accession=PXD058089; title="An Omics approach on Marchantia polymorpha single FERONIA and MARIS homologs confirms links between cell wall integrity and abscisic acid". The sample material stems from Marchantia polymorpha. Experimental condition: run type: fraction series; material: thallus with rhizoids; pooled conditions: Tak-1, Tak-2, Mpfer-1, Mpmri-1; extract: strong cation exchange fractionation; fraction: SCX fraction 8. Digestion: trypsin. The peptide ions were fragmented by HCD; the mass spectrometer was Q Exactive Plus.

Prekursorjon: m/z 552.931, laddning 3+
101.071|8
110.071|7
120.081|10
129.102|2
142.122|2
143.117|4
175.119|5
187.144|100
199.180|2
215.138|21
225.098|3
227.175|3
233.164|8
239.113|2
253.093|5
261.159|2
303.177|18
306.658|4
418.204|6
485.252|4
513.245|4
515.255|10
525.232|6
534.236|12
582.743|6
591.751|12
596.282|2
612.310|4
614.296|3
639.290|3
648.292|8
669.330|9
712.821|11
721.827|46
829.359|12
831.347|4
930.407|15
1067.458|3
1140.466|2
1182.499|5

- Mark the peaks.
  175.119 = y1 +R; 303.177 = y3 +GA; 418.204 = y4 +N(deam); 515.255 = y5 +P; 612.310 = y6 +P; 306.658 = y6++; 669.330 = y7 +G; 829.359 = y8 +C(cam); 930.407 = y9 +T; 1067.458 = y10 +H; 534.236 = y10++; 1182.499 = y11 +D; 591.751 = y11++; 648.292 = y12++ +I; 721.827 = y13++ +F; 215.138 = b2 +TL; 525.232 = y10-H2O++; 582.743 = y11-H2O++; 639.290 = y12-H2O++; 712.821 = y13-H2O++; 187.144 = a2; 225.098 = internal DH-CO; 233.164 = internal LF-CO; 239.113 = internal HT; 253.093 = internal DH; 261.159 = internal LF; 513.245 = internal FIDH; 110.071 = imm. H; 120.081 = imm. F

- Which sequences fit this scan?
  TLFIDHTC(cam)GPPN(deam)GAR (confident)